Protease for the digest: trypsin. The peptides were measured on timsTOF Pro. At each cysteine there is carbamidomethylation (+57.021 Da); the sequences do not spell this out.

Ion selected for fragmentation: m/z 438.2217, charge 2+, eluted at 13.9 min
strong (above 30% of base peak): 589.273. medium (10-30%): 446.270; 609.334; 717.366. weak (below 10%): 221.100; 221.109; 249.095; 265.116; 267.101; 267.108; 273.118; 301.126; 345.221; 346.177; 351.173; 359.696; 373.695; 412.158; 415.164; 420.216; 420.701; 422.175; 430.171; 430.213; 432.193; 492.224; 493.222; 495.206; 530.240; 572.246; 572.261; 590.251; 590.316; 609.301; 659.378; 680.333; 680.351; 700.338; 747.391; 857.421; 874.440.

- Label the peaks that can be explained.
  345.221: y3, 446.270: y4, 609.334: y5, 373.695: y6++, 267.108: b2, 430.171: b3, 249.095: b2-H2O, 412.158: b3-H2O

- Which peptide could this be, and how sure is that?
  EHYTVAR - 0.95

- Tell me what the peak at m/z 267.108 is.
  That's b2 at m/z 267.108, in other words the first 2 residues (EH), charge 1+.

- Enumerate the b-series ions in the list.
  b2 and b3.

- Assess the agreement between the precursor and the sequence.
  The m/z calculates to 438.2221, so the error is -1.0 ppm.

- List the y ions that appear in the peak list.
  y3, y4, y5 and y6.